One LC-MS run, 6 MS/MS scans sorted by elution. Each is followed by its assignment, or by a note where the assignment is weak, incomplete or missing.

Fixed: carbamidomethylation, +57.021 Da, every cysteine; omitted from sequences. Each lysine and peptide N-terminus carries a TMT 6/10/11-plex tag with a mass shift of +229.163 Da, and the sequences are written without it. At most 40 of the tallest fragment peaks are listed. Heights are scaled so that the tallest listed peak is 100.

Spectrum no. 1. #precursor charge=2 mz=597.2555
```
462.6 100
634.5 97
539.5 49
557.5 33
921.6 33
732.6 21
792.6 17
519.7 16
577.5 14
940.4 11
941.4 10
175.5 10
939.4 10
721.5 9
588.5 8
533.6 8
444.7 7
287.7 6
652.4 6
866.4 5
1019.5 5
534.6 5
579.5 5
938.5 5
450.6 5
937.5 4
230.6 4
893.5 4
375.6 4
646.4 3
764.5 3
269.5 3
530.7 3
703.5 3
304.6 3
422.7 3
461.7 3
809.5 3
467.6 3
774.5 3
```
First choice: GYS[Phospho]DSAER [fairly confident, 95%]; GYSDS[Phospho]AER [doubtful, 5%]
These differ only in where the modification sits.
Molecular formula: C43[13C]4H74N12[15N]O21P; Precursor error: +0.0 ppm
What each peak is, taking the likeliest candidate:
y1 175.5
y2 304.6
y3 375.6
a2 422.7
b2 450.6
y4 462.6
b3-H3PO4 519.7
y5 577.5
precursor-H2O^2 588.5
b4-H3PO4 634.5
y6-H3PO4 646.4
b5-H3PO4 721.5
b4 732.6
b6-H3PO4 792.6
y7-H3PO4 809.5
b7-H3PO4 921.6

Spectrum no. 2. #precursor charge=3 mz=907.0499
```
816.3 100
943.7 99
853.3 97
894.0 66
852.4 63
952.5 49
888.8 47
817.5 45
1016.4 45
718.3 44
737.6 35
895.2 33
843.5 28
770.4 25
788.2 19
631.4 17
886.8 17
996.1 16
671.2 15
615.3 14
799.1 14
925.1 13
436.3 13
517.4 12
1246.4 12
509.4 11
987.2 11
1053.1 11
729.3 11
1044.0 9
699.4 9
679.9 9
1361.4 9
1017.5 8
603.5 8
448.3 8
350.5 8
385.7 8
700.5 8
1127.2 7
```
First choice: THCAATPSSSEDTETVSNSS[Phospho]EGR [tentative, 60%]; THCAATPSSSEDTETVSNS[Phospho]SEGR [tentative, 40%]
These differ only in where the modification sits.
What each peak is, taking the likeliest candidate:
b4^2 350.5
b5^2 385.7
b6^2 436.3
y5-H3PO4 517.4
y5 or b10^2 615.3
y6-H3PO4 631.4
b11^2 679.9
b4 699.4
y7-H3PO4 718.3
y6 729.3
b12^2 737.6
b5 770.4
b13^2 788.2
y7 816.3
b14-H2O^2 or a6 843.5
b14^2 852.4
b6-H2O 853.3
b15-H2O^2 894.0
y17^2 925.1
b16-H2O^2 943.7
b16^2 952.5
b17-H2O^2 987.2
b17^2 996.1
y9 1016.4
y9 iso1 1017.5
b18-H2O^2 1044.0
b18^2 1053.1
y11 1246.4
y12 1361.4

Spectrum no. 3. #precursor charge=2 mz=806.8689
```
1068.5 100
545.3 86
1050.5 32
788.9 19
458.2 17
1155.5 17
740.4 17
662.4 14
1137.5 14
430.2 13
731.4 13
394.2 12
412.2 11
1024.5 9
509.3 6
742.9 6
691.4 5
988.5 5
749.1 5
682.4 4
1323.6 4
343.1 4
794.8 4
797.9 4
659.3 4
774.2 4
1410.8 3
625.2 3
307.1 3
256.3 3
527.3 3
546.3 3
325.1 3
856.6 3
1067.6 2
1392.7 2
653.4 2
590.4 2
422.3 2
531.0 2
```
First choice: SDASS[Phospho]PTISPASSP [leaning, 75%]; SDASSPTIS[Phospho]PASSP [doubtful, 10%]; none of these [doubtful, 15%]
These differ only in where the modification sits.
What each peak is, taking the likeliest candidate:
y4-H2O 343.1
y5 458.2
y6-H2O 527.3
y6 545.3
y6 iso1 546.3
b4 590.4
b5-H3PO4 659.3
precursor-H2O^2 797.9
y9 856.6
b8-H2O 1050.5
b8 1068.5
b9-H2O 1137.5
b9 1155.5
b11 1323.6
b12-H2O 1392.7
b12 1410.8

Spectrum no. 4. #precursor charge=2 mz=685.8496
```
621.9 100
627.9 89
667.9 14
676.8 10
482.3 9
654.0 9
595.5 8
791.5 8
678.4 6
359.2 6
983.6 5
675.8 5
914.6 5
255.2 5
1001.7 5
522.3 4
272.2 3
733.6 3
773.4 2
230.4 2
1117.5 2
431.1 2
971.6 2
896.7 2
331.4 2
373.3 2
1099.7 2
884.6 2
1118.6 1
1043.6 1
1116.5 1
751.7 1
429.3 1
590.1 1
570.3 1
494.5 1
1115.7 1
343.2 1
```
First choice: EYSS[Phospho]LPLPR [leaning, 70%]; EYS[Phospho]SLPLPR [doubtful, 25%]
These differ only in where the modification sits.
What each peak is, taking the likeliest candidate:
y2-NH3 255.2
y2 272.2
b1 359.2
y4 482.3
b2 522.3
y5 595.5
precursor-H2O^2 676.8
b4-H3PO4 678.4
b5-H3PO4 791.5
y8-H3PO4 914.6
b7-H3PO4 1001.7

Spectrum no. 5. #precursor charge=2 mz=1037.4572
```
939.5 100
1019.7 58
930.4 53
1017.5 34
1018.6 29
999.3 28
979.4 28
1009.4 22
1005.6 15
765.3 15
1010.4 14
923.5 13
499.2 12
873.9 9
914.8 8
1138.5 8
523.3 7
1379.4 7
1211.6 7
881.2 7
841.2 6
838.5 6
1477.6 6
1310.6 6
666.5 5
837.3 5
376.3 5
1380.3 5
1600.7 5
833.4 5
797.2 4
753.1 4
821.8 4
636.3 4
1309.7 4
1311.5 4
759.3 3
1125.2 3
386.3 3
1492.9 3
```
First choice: S[Phospho]SLS[Phospho]GDEEDELFK [leaning, 70%]; SS[Phospho]LS[Phospho]GDEEDELFK [doubtful, 30%]
These differ only in where the modification sits.
What each peak is, taking the likeliest candidate:
y1 376.3
b2-H3PO4 386.3
b3-H3PO4 499.2
y2 523.3
y3 636.3
y4 765.3
b6-H3PO4 838.5
y6 1009.4
y6 iso1 1010.4
y7 1138.5
b9-H3PO4 1211.6
y9 1310.6
y9 iso1 1311.5
y10-H3PO4 1379.4
y10-H3PO4 iso1 1380.3
y10 1477.6
b12-H3PO4 1600.7

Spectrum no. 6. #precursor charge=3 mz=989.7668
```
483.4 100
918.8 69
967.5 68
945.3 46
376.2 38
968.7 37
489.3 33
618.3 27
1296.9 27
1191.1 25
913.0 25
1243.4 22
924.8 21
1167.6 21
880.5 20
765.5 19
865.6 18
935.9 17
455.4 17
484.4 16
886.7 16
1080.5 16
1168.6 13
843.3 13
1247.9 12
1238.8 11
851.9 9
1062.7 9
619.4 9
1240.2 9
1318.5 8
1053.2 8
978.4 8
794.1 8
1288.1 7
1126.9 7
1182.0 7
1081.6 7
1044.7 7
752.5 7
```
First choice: GPVPGDLS[Phospho]QTS[Phospho]EDQSLSDFEISNR [leaning, 65%]; GPVPGDLS[Phospho]QT[Phospho]SEDQSLSDFEISNR [doubtful, 15%]; GPVPGDLSQT[Phospho]S[Phospho]EDQSLSDFEISNR [doubtful, 10%]
These differ only in where the modification sits.
What each peak is, taking the likeliest candidate:
y3 376.2
a3 455.4
b3 483.4
b3 iso1 484.4
y4 489.3
y5 618.3
y5 iso1 619.4
b6 752.5
y6 765.5
b14-H3PO4^2 851.9
b7 865.6
y7 880.5
y8 967.5
b17^2 1044.7
b18-H3PO4^2 1053.2
b9-H3PO4 1062.7
y9 1080.5
y9 iso1 1081.6
b19-H3PO4^2 1126.9
y10 1167.6
y10 iso1 1168.6
b20-H3PO4^2 1191.1
b20^2 1240.2
y21^2 1243.4
b21-H3PO4^2 1247.9
b21^2 1296.9

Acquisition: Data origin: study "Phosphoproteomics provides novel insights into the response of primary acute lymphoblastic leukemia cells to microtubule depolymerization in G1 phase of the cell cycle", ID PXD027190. The analysed material came from Homo sapiens. Sample details: strain: ALL-5 primary acute lymphoblastic leukemia cells; material: cells (G1 phase, elutriated); health: acute lymphoblastic leukemia; medium: Iscove's Modified Dulbecco's Medium with supplements; extract: phosphopeptide enriched (TiO2 and Fe-NTA). Protease used: trypsin. Mass spectrometer: Orbitrap Fusion Lumos. Fragment tolerance: 0.5 m/z.